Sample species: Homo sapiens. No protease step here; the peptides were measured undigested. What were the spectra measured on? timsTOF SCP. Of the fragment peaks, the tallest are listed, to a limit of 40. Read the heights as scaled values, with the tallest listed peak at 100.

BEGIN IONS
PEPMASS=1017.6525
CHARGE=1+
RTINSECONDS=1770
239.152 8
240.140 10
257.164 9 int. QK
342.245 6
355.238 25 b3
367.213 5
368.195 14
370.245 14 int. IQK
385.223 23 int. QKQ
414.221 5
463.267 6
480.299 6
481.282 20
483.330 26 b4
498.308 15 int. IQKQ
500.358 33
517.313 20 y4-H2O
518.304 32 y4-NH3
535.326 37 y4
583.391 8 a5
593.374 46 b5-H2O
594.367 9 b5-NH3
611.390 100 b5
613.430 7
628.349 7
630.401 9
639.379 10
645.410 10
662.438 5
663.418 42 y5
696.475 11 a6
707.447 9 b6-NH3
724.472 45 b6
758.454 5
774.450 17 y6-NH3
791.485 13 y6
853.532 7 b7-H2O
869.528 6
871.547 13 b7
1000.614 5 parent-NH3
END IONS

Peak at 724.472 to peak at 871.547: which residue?
The spacing comes out at 147.075. That corresponds to phenylalanine (F), residue mass 147.068.

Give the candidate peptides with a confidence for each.
LIQKQIFK [99%]

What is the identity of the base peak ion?
The peak at m/z 611.390 comes from b5, that is, the first 5 residues (LIQKQ), charge 1+.

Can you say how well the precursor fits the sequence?
Referenced to the computed m/z of 1017.6455, the error is +6.9 ppm.

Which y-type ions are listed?
y4, y5 and y6.